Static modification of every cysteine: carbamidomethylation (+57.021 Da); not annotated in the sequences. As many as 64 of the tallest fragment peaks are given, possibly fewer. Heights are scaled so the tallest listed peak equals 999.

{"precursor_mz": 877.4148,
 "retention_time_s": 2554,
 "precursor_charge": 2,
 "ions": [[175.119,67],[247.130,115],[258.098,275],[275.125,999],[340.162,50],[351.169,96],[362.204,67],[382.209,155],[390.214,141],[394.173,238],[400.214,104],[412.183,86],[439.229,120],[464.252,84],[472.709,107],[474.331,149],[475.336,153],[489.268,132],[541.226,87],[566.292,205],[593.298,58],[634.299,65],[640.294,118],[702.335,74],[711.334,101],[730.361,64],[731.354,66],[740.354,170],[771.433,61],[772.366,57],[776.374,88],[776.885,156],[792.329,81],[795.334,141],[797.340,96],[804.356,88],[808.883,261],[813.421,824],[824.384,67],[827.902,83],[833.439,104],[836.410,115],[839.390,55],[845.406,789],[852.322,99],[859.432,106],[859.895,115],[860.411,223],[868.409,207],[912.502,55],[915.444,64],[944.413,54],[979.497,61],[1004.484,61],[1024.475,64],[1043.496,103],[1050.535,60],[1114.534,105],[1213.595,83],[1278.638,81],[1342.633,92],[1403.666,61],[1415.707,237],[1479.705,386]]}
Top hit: HHHEVAGAGQHELGM(ox)K - 0.99
PTMs: oxidation on M15 | Explained intensity: 47% | Bonds covered: 12 of 15 | Observed mass: 1752.815 Da
Matched peaks: {"351.169": "y3", "464.252": "y4", "593.298": "y5", "730.361": "y6", "915.444": "y8", "1043.496": "y10", "1114.534": "y11", "1213.595": "y12", "1342.633": "y13", "1479.705": "y14", "740.354": "y14++", "808.883": "y15++", "275.125": "b2", "412.183": "b3", "541.226": "b4", "640.294": "b5", "711.334": "b6", "839.390": "b8", "1024.475": "b10", "1403.666": "b13", "702.335": "b13++", "804.356": "b15++", "979.497": "y10-CH4SO", "1050.535": "y11-CH4SO", "1278.638": "y13-CH4SO", "1415.707": "y14-CH4SO", "731.354": "y14-H2O++", "776.885": "y15-CH4SO++", "394.173": "b3-H2O", "247.130": "a2", "868.409": "p-H2O++"}

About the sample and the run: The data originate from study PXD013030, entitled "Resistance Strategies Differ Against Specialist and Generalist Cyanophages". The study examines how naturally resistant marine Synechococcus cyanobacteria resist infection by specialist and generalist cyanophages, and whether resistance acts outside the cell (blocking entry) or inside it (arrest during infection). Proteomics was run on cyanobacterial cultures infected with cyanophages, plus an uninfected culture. The sample: organism: Synechococcus; treatment: cyanophage infection. The digestion used trypsin. Data were collected with HCD fragmentation on Q Exactive.